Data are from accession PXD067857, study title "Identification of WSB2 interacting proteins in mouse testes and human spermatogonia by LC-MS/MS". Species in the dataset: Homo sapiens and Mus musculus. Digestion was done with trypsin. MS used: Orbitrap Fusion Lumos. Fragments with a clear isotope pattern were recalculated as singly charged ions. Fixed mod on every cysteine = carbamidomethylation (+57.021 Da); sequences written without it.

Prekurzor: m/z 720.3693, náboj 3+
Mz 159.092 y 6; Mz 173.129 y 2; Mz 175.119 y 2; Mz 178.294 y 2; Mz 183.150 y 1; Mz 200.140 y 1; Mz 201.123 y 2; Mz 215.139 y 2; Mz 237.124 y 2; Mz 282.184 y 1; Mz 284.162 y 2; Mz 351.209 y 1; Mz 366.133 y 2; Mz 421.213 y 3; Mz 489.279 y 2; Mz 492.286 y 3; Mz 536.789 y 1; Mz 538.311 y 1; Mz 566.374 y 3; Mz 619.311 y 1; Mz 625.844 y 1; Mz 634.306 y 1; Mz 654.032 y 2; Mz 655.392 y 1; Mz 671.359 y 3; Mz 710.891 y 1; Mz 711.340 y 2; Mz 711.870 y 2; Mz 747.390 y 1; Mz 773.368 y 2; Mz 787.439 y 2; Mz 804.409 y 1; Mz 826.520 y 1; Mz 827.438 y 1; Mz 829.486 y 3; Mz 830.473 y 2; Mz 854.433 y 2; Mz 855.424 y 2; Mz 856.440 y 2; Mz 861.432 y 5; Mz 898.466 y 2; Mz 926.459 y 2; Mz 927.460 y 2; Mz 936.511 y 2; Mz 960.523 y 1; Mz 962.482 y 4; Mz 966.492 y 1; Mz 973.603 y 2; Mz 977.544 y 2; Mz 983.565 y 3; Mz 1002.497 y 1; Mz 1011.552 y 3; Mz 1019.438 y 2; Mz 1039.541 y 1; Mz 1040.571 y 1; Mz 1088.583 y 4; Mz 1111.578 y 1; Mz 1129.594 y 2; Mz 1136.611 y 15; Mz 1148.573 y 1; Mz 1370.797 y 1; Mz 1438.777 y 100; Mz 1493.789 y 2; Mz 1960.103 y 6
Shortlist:
- NLVVKDDNIWTGGLDACLR | very likely, 90%
Molecular formula: C93H151N27O30S | Error: +0.9 ppm | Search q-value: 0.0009 | Protein: Transducin-like enhancer protein 6 (Tle6, Q9WVB3) | Residues: 434-452 | Measured neutral mass: 2158.086 Da | Order taken from the database: N1-L2, V3-N8, D15-A16, C17-L18
Assigned peaks:
* 159.09 = imm W
* 861.43 = y8
* 962.48 = y9
* 983.57 = a9
* 1011.55 = b9
* 898.47 = b8
* 175.12 = y1
* 927.46 = b17-H2O++
* 856.44 = b16++
* 1148.57 = y10
* 634.31 = y5
* 200.14 = a2
* 747.39 = y6
* 804.41 = y7
* 966.49 = y17++